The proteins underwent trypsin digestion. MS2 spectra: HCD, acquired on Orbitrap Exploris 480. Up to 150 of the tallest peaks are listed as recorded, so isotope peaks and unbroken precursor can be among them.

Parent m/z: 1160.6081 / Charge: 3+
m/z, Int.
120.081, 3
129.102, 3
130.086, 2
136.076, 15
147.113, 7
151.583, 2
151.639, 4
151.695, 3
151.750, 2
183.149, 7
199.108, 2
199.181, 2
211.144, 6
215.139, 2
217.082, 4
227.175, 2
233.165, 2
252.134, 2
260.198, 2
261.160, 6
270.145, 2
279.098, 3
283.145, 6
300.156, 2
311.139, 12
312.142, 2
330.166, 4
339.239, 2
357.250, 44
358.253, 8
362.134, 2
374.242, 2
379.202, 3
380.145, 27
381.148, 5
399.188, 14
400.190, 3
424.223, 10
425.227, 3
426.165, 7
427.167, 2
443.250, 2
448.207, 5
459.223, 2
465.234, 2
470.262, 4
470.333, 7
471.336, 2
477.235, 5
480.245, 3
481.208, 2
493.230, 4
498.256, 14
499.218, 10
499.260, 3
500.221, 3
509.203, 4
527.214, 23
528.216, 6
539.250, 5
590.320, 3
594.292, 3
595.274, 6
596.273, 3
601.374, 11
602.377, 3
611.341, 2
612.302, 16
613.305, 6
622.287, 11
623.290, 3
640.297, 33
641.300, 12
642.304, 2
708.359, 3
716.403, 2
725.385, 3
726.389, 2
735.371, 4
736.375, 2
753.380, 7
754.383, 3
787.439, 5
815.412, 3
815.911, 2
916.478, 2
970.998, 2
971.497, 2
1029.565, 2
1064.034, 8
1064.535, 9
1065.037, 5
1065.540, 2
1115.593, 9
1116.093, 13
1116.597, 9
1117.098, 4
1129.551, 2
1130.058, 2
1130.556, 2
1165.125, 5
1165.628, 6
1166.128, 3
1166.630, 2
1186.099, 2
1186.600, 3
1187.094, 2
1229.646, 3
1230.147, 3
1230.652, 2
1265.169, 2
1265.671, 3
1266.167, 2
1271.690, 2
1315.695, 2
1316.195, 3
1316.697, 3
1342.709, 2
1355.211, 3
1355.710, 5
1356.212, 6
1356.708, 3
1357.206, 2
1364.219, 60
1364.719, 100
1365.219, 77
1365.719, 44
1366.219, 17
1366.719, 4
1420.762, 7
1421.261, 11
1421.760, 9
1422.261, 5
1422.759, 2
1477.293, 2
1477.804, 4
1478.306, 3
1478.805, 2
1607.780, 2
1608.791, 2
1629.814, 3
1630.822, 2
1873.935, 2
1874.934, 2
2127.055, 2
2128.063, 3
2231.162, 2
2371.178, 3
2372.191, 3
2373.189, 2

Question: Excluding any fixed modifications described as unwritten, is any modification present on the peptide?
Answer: Modifications to report: none.

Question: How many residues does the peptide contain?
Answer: Residue count: 30.

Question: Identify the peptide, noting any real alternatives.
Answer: TDYFLIPTAEVPVTNIYRDEILEADMLPIK
Chance of being right: 0.99

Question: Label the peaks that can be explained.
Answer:
* 120.081 = imm(F)
* 129.102 = y1-H2O
* 130.086 = y1-NH3
* 136.076 = imm(Y)
* 147.113 = y1
* 183.149 = int(IP-CO)
* 199.108 = int(PT)
* 199.181 = int(LI-CO)
* 211.144 = int(IP)
* 217.082 = b2
* 227.175 = int(LI)
* 233.165 = int(FL-CO)
* 252.134 = int(PTA-H2O)
* 260.198 = y2
* 261.160 = int(FL)
* 270.145 = int(PTA)
* 279.098 = int(DY)
* 283.145 = int(YF-CO)
* 300.156 = int(AEV)
* 311.139 = int(YF)
* 312.142 = int(YF) iso1
* 339.239 = y3-H2O
* 357.250 = y3
* 358.253 = y3 iso1
* 362.134 = b3-H2O
* 374.242 = int(FLI)
* 380.145 = b3
* 381.148 = b3 iso1
* 399.188 = int(PTAE)
* 400.190 = int(PTAE) iso1
* 424.223 = int(YFL)
* 425.227 = int(YFL) iso1
* 426.165 = int(DYF)
* 427.167 = int(DYF) iso1
* 470.333 = y4
* 471.336 = y4 iso1
* 498.256 = int(PTAEV)
* 499.218 = a4
* 499.260 = int(PTAEV) iso1
* 500.221 = a4 iso1
* 509.203 = b4-H2O
* 527.214 = b4
* 528.216 = b4 iso1
* 539.250 = int(DYFL)
* 601.374 = y5
* 602.377 = y5 iso1
* 612.302 = a5
* 613.305 = a5 iso1
* 622.287 = b5-H2O
* 623.290 = b5-H2O iso1
* 640.297 = b5
* 641.300 = b5 iso1
* 642.304 = b5 iso2
* 716.403 = y6
* 725.385 = a6
* 726.389 = a6 iso1
* 735.371 = b6-H2O
* 736.375 = b6-H2O iso1
* 753.380 = b6
* 754.383 = b6 iso1
* 787.439 = y7
* 916.478 = y8
* 1029.565 = y9
* 1115.593 = y19++
* 1116.093 = y19++ iso1
* 1116.597 = y19++ iso2
* 1117.098 = y19++ iso3
* 1165.125 = y20++
* 1165.628 = y20++ iso1
* 1166.128 = y20++ iso2
* 1166.630 = y20++ iso3
* 1229.646 = y21++
* 1230.147 = y21++ iso1
* 1230.652 = y21++ iso2
* 1265.169 = y22++
* 1265.671 = y22++ iso1
* 1266.167 = y22++ iso2
* 1271.690 = y11
* 1315.695 = y23++
* 1316.195 = y23++ iso1
* 1316.697 = y23++ iso2
* 1355.211 = y24-H2O++
* 1355.710 = y24-NH3++
* 1356.212 = y24-NH3++ iso1
* 1356.708 = y24-NH3++ iso2
* 1357.206 = y24-NH3++ iso3
* 1364.219 = y24++
* 1364.719 = y24++ iso1
* 1365.219 = y24++ iso2
* 1365.719 = y24++ iso3
* 1420.762 = y25++
* 1421.261 = y25++ iso1
* 1421.760 = y25++ iso2
* 1422.261 = y25++ iso3
* 1477.293 = y26++
* 1477.804 = y26++ iso1
* 1478.306 = y26++ iso2
* 1478.805 = y26++ iso3

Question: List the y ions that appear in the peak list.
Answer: y1, y2, y3, y4, y5, y6, y7, y8, y9, y11, y19, y20, y21, y22, y23, y24, y25 and y26.